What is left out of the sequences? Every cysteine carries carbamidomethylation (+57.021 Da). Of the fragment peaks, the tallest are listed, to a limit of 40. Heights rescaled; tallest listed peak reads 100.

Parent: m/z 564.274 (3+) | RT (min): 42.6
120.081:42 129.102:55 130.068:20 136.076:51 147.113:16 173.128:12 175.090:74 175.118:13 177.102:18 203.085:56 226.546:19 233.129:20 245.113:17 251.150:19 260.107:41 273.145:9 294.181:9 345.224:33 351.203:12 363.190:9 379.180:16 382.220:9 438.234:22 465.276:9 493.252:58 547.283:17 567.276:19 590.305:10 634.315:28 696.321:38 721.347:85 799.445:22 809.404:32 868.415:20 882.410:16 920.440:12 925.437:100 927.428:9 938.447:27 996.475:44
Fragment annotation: 120.08 is imm(F), 129.10 is y1-H2O, 136.08 is imm(Y), 147.11 is y1, 251.15 is b2, 294.18 is y2, 351.20 is y3, 438.23 is y4, 493.25 is b4, 567.28 is y5, 590.31 is b5, 696.32 is y6, 809.40 is y7, 882.41 is b7, 920.44 is y8-H2O, 938.45 is y8
Candidate sequences: {"LHNQPYEIEESGFK": 0.99}
Share of listed intensity explained: 38%
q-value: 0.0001
Protein: Phosphoesterase (Ferpe_0607, H9UB44)
Protein positions: 88-101
Stretches of unproven order: L1-H2, N3-Q4

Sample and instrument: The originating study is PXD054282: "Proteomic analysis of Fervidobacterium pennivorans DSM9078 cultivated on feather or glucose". Biological source: Fervidobacterium pennivorans DSM 9078. Experimental condition: strain: DSM 9078; genome: CP003260. For digestion, trypsin was used. These spectra were measured on Orbitrap Exploris 480.